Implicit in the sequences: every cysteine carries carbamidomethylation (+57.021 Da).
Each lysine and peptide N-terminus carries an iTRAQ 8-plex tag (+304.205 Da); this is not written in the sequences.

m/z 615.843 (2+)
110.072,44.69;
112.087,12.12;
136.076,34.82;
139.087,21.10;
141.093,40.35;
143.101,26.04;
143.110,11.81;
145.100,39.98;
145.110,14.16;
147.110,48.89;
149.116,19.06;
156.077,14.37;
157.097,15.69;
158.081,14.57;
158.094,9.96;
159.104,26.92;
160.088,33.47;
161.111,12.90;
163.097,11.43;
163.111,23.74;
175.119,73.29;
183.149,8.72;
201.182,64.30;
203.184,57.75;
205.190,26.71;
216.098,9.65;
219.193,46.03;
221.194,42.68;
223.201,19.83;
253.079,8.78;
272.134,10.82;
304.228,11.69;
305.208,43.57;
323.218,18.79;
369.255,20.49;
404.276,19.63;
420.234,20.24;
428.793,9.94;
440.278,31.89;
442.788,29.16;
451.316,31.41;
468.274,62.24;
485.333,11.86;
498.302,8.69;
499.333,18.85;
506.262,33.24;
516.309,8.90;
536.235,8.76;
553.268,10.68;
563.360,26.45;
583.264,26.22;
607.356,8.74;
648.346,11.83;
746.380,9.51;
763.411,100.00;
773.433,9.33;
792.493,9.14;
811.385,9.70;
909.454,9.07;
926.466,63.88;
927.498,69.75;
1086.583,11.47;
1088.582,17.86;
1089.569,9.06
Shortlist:
- YPIYTNR - favoured, 80%
Observed mass: 1229.671 Da
Fragment ions: Imm-R-NH3 = 112.087; Imm-Y = 136.076; y1-NH3 = 158.094; y1 = 175.119; y2-NH3 = 272.134; a1 = 440.278; b1 = 468.274; y4 = 553.268; y5-H2O = 648.346; y6-NH3 = 746.380; y6 = 763.411

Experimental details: The sample comes from Penaeus vannamei. Protein cleavage by trypsin. Spectra from Q Exactive HF.